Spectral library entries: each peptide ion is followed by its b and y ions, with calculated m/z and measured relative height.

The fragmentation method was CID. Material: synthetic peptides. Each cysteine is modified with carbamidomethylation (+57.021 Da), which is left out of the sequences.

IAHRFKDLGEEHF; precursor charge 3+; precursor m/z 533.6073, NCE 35
[
152.0762/1 <y2++>
166.0863/11 <y1+>
185.1284/4 <b2+>
239.6479/2 <b4++>
281.1188/1 <y4++>
303.1452/7 <y2+>
313.1821/12 <b5++>
322.1874/5 <b3+>
366.1716/2 <y6++>
377.2296/22 <b6++>
423.6851/3 <y7++>
432.1878/14 <y3+>
434.7430/34 <b7++>
487.7325/3 <y8++>
491.2851/23 <b8++>
519.7958/7 <b9++>
561.2303/5 <y4+>
561.2667/5 <y9++>
584.3171/23 <b10++>
618.2518/19 <y5+>
625.3569/22 <b5+>
639.3173/37 <y10++>
648.8384/21 <b11++>
707.8467/77 <y11++>
717.3679/100 <b12++>
731.3359/19 <y6+>
743.3653/31 <y12++>
753.4518/5 <b6+>
846.3629/17 <y7+>
868.4788/3 <b7+>
974.4578/1 <y8+>
981.5629/1 <b8+>
1038.5844/1 <b9+>
1121.5262/1 <y9+>
1167.6270/1 <b10+>
1277.6273/1 <y10+>
1296.6696/1 <b11+>
]

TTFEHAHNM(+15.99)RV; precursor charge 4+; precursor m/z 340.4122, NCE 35
[
118.0863/1 <y1+>
203.1026/6 <b2+>
224.7797/1 <y5+++>
268.1365/5 <y4++>
274.1874/1 <y2+>
275.4610/1 <b7+++>
294.1451/2 <y7+++>
344.1585/1 <b6++>
362.4872/1 <b9+++>
372.1845/3 <y6++>
386.1821/90 <y9+++>
412.6879/2 <b7++>
414.5208/1 <b10+++>
419.8646/100 <y10+++>
421.2228/1 <y3+>
440.7140/12 <y7++>
479.2137/1 <b4+>
505.2353/9 <y8++>
535.2657/1 <y4+>
578.7695/1 <y9++>
672.3246/1 <y5+>
687.3097/1 <b6+>
]

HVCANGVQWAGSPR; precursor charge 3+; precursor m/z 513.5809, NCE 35
[
175.1190/1 <y1+>
180.1055/1 <y3++>
199.0863/1 <b3++>
234.6048/1 <b4++>
237.1346/1 <b2+>
244.1348/1 <y5++>
272.1717/6 <y2+>
291.6263/1 <b5++>
320.1370/7 <b6++>
337.1745/17 <y6++>
359.2037/10 <y3+>
369.6712/42 <b7++>
397.1653/1 <b3+>
401.2037/19 <y7++>
416.2252/100 <y4+>
433.7005/16 <b8++>
450.7379/3 <y8++>
468.2024/3 <b4+>
479.2487/4 <y9++>
487.2623/26 <y5+>
526.7402/30 <b9++>
536.2701/1 <y10++>
562.2587/93 <b10++>
582.2453/7 <b5+>
590.7695/18 <b11++>
634.2855/12 <b12++>
639.2668/16 <b6+>
651.8040/2 <y12++>
673.3416/29 <y6+>
701.3383/3 <y13++>
738.3351/16 <b7+>
801.4002/19 <y7+>
866.3937/14 <b8+>
900.4686/1 <y8+>
957.4901/1 <y9+>
1052.4730/1 <b9+>
1071.5330/1 <y10+>
]

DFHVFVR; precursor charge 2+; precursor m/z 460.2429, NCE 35
[
175.1190/4 <y1+>
250.1186/1 <b4++>
260.6657/1 <y4++>
263.1026/1 <b2+>
274.1874/3 <y2+>
329.1952/100 <y5++>
373.1870/1 <b6++>
400.1616/25 <b3+>
402.7294/46 <y6++>
421.2558/39 <y3+>
499.2299/8 <b4+>
520.3242/51 <y4+>
646.2984/2 <b5+>
657.3831/15 <y5+>
745.3668/3 <b6+>
804.4515/1 <y6+>
]

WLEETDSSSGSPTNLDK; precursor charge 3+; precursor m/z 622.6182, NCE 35
[
245.1370/2 <y4++>
262.1397/5 <y2+>
300.1707/10 <b2+>
344.1872/41 <y6++>
375.2238/5 <y3+>
387.7032/11 <y7++>
416.2140/16 <y8++>
429.2133/7 <b3+>
459.7300/12 <y9++>
489.2667/12 <y4+>
503.2460/8 <y10++>
546.7620/22 <y11++>
558.2559/5 <b4+>
590.3144/46 <y5+>
604.2755/2 <y12++>
659.3035/6 <b5+>
687.3672/100 <y6+>
719.3206/11 <y14++>
774.3304/31 <b6+>
774.3992/31 <y7+>
831.4207/23 <y8+>
861.3625/10 <b7+>
918.4527/18 <y9+>
948.3945/4 <b8+>
1005.4847/1 <y10+>
1035.4265/4 <b9+>
1092.4480/2 <b10+>
1092.5167/2 <y11+>
1179.4800/3 <b11+>
1276.5328/1 <b12+>
]

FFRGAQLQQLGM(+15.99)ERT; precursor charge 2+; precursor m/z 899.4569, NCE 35
[
276.1666/20 <y2+>
295.1441/5 <b2+>
405.2092/8 <y3+>
451.2452/35 <b3+>
508.2667/10 <b4+>
538.7855/4 <b9++>
546.2793/6 <y9++>
552.2446/9 <y4+>
579.3038/12 <b5+>
595.3275/3 <b10++>
609.2661/21 <y5+>
610.3086/4 <y10++>
674.3379/4 <y12++>
697.3559/5 <b12++>
707.3624/26 <b6+>
722.3502/19 <y6+>
752.3884/40 <y13++>
820.4464/31 <b7+>
825.9227/61 <y14++>
839.9277/86 <b14++>
850.4088/100 <y7+>
948.5050/42 <b8+>
978.4673/23 <y8+>
1076.5636/44 <b9+>
1091.5514/21 <y9+>
1189.6477/67 <b10+>
1219.6100/17 <y10+>
1246.6691/19 <b11+>
1290.6471/6 <y11+>
1347.6686/56 <y12+>
1393.7045/5 <b12+>
1522.7471/33 <b13+>
1650.8380/1 <y14+>
]

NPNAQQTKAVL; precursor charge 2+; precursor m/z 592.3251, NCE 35
[
212.1030/3 <b2+>
231.1703/9 <y2+>
302.2074/2 <y3+>
326.1459/1 <b3+>
330.2080/1 <y6++>
394.2372/1 <y7++>
397.1830/4 <b4+>
430.3024/5 <y4+>
441.7250/6 <b8++>
477.2436/82 <b9++>
486.7773/6 <y9++>
525.2416/5 <b5+>
526.7778/100 <b10++>
531.3501/7 <y5+>
535.3036/41 <y10++>
653.3002/4 <b6+>
659.4086/5 <y6+>
754.3478/8 <b7+>
787.4672/7 <y7+>
858.5043/10 <y8+>
882.4428/8 <b8+>
953.4799/23 <b9+>
972.5472/2 <y9+>
1052.5483/4 <b10+>
1069.6000/1 <y10+>
]